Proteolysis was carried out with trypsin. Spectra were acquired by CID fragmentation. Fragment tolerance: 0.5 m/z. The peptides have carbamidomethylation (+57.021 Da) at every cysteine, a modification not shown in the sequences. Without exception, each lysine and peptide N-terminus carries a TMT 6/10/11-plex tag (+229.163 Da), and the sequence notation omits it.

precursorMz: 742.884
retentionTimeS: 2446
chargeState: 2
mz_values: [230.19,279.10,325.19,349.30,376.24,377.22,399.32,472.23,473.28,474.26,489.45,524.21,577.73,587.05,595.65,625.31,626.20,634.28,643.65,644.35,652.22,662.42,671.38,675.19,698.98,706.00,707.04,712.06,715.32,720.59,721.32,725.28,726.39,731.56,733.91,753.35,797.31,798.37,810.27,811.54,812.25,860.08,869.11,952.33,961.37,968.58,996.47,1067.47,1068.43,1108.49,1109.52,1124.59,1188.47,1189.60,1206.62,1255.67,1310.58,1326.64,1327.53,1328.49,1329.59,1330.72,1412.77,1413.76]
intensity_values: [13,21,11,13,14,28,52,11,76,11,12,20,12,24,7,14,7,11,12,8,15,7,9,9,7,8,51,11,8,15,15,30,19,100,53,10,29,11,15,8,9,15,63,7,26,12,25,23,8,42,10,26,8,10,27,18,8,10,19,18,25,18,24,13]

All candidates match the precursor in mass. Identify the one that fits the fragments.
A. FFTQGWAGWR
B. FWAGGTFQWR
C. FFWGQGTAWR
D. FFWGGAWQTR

Pick A, FFTQGWAGWR. Matched b and y ions per candidate: 14 for A, 7 for B, 7 for C and 5 for D.

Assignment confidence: 99%
Explained peaks: a1+ 349.30 | b1+ 377.22 | y4-NH3+ or y8-H2O++ 472.23 | b2+ 524.21 | b3+ 625.31 | b3+ iso1 626.20 | y5+ 675.19 | y6-NH3+ 715.32 | a4+ 725.28 | precursor-H2O++ 733.91 | b4+ 753.35 | b5+ 810.27 | y8+ 961.37 | b6+ 996.47 | b7+ 1067.47 | b7+ iso1 1068.43 | y9+ 1108.49 | y9+ iso1 1109.52 | b8+ 1124.59 | b9+ 1310.58